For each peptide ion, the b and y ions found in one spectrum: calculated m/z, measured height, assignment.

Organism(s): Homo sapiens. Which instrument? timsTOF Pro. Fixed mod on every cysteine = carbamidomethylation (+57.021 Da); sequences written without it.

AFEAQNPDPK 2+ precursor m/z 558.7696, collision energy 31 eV
[
244.166 [1000] <y2>
359.193 [496] <y3>
456.245 [381] <y4>
570.288 [575] <y5>
698.347 [646] <y6>
769.384 [788] <y7>
898.427 [425] <y8>
]

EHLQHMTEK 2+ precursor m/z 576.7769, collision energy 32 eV
[
267.109 [751] <b2>
380.193 [503] <b3>
508.244 [549] <y4>
508.251 [1000] <b4>
645.302 [490] <y5>
645.310 [464] <b5>
773.361 [405] <y6>
776.351 [216] <b6>
877.398 [425] <b7>
886.445 [654] <y7>
1006.441 [451] <b8>
]

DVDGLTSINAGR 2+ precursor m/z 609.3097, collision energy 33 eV
[
330.130 [147] <b3>
387.151 [292] <b4>
417.220 [191] <y4>
500.235 [170] <b5>
530.305 [177] <y5>
601.283 [111] <b6>
617.337 [362] <y6>
688.315 [83] <b7>
718.384 [1000] <y7>
831.468 [89] <y8>
888.490 [388] <y9>
915.442 [170] <b9>
1003.517 [636] <y10>
]

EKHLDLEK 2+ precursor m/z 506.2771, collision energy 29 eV
[
258.145 [1000] <b2>
395.204 [555] <b3>
504.266 [616] <y4>
617.350 [541] <y5>
623.315 [596] <b5>
736.399 [870] <b6>
754.409 [336] <y6>
]